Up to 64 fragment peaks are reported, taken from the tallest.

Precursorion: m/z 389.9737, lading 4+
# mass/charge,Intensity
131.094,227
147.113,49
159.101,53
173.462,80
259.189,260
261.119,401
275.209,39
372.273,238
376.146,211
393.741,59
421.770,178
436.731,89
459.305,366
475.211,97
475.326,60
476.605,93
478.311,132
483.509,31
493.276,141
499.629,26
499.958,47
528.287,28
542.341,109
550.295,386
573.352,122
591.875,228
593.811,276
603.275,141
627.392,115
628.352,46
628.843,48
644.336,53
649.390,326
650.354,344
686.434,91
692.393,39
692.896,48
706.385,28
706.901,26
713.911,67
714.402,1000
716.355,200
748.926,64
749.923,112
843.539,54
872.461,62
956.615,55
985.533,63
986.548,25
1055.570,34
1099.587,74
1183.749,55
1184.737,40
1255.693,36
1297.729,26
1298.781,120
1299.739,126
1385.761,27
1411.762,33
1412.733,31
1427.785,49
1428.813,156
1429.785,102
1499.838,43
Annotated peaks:
147.113 y1 +K
275.209 y2 +K
475.326 y4 +SI
131.094 z1 +K
259.189 z2 +K
372.273 z3 +I
459.305 z4 +S
573.352 z5 +N
686.434 z6 +L
421.770 z7++ +R
478.311 z8++ +L
542.341 z9++ +Q
591.875 z10++ +V
649.390 z11++ +D
713.911 z12++ +E
261.119 c2 +NE
376.146 c3 +D
475.211 c4 +V
603.275 c5 +Q
716.355 c6 +L
872.461 c7 +R
436.731 c7++
985.533 c8 +L
493.276 c8++
1099.587 c9 +N
550.295 c9++
593.811 c10++ +S
650.354 c11++ +I
1427.785 c12 +K
714.402 c12++
476.605 c12+++
843.539 z7+H
1183.749 z10+H
1298.781 z11+H
Best hit: NEDVQLRLNSIKK
Match probability: 0.99
Formula: C66H117N21O22; Error: -1.6 ppm; Bonds covered: 12 of 12; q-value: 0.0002; Observed mass: 1555.866 Da; Residues whose order the peaks leave open: none

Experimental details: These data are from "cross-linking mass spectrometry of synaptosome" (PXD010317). The sample material stems from Mus musculus. enzyme=trypsin. MS instrument: LTQ Orbitrap Elite | fragmentation: ETD.